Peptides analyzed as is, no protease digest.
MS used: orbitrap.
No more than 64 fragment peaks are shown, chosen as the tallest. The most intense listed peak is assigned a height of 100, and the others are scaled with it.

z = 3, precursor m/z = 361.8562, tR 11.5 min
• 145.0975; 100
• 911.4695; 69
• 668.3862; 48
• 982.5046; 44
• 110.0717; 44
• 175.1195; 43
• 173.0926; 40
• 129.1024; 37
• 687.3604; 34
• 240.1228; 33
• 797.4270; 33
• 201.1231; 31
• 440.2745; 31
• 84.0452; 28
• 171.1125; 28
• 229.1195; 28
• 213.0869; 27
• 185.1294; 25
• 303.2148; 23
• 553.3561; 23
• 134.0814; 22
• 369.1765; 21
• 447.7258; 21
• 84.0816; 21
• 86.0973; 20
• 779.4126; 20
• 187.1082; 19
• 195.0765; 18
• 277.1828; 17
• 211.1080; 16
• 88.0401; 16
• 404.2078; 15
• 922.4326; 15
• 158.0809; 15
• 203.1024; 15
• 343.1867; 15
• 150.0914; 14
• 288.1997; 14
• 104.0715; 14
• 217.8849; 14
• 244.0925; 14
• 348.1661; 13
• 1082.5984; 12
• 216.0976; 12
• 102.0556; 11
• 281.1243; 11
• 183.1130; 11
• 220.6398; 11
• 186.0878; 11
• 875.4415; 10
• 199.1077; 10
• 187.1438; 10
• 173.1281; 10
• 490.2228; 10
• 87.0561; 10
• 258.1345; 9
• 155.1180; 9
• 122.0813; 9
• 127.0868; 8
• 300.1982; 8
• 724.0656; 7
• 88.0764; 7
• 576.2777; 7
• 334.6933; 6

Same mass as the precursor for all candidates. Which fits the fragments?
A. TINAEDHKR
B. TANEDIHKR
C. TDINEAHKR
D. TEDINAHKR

Pick B, TANEDIHKR. b and y ions matched to peaks: 5 for A, 12 for B, 5 for C and 5 for D.

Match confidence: confident, 99%
Fragment matches: 175.1195 [y1]; 303.2148 [y2]; 440.2745 [y3]; 220.6398 [y3++]; 553.3561 [y4]; 277.1828 [y4++]; 668.3862 [y5]; 334.6933 [y5++]; 797.4270 [y6]; 911.4695 [y7]; 982.5046 [y8]; 173.0926 [b2]; 779.4126 [y6-H2O]; 447.7258 [y7-NH3++]; 145.0975 [a2]; 186.0878 [internal AN]; 201.1231 [internal DI-CO]; 216.0976 [internal NE-CO]; 229.1195 [internal DI]; 244.0925 [internal NE]; 84.0452 [imm(E-H2O)]; 84.0816 [imm(K-NH3)]; 86.0973 [imm(L/I)]; 87.0561 [imm(N)]; 88.0401 [imm(D)]; 102.0556 [imm(E)]; 110.0717 [imm(H)]